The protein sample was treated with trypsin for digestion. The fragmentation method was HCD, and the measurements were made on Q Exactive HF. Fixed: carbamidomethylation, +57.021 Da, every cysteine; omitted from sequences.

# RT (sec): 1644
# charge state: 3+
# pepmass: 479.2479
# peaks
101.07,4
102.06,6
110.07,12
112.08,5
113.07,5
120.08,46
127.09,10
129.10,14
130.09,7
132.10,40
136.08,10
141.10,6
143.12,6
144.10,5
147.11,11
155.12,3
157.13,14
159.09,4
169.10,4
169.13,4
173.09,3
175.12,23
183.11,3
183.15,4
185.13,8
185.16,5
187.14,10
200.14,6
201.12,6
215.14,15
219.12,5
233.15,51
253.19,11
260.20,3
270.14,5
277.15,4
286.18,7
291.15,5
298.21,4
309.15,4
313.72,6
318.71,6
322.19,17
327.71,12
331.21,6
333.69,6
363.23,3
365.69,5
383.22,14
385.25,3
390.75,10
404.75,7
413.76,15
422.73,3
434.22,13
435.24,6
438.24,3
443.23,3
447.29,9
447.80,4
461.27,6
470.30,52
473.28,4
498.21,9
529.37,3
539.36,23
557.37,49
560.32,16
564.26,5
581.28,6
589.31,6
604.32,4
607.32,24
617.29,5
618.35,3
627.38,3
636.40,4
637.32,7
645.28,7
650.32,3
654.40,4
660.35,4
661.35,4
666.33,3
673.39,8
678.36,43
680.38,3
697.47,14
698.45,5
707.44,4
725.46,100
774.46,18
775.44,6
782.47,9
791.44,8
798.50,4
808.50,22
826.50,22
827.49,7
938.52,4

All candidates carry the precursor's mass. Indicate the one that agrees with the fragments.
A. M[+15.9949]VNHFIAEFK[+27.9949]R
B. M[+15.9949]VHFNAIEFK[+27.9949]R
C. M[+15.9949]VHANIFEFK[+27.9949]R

M[+15.9949]VNHFIAEFK[+27.9949]R, labeled A. Count of matched b and y ions: 8 for A, 5 for B and 3 for C.

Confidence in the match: probable
Peak assignments:
- 175.12: y1
- 331.21: y2
- 607.32: y4
- 678.36: y5
- 791.44: y6
- 938.52: y7
- 498.21: b4
- 645.28: b5
- 589.31: y4-H2O
- 660.35: y5-H2O
- 183.11: b2-CH4SO
- 434.22: b4-CH4SO
- 581.28: b5-CH4SO
- 219.12: a2
- 102.06: imm(E)
- 110.07: imm(H)
- 120.08: imm(F)